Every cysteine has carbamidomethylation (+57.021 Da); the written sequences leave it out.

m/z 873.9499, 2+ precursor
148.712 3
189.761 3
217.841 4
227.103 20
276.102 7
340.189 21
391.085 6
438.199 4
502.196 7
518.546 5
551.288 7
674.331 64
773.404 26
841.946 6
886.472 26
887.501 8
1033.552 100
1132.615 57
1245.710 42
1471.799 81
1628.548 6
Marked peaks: 227.103 (int PE), 276.102 (b3), 340.189 (int PEL), 438.199 (b5-CH4SO), 502.196 (b5), 674.331 (y5), 773.404 (y6), 886.472 (y7), 1033.552 (y8), 1132.615 (y9), 1245.710 (y10), 1471.799 (y12)
Peptide call: AGM(+15.99)PELVFLVPELCR, 99%
Monoisotopic mass: 1745.8844 Da; Protein: Piwi-like protein Siwi (LOC113497222, A0A7E5VWI4); Protein positions: 414-428; Order not fixed by the main ion series: A1-M3, P4-E5, P11-R15

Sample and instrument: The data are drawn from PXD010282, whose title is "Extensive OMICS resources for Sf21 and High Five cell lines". Species listed for the study: Spodoptera frugiperda and Trichoplusia ni. Protease: trypsin. Multiply charged fragments may be listed at their singly charged m/z, since the data were charge-deconvoluted.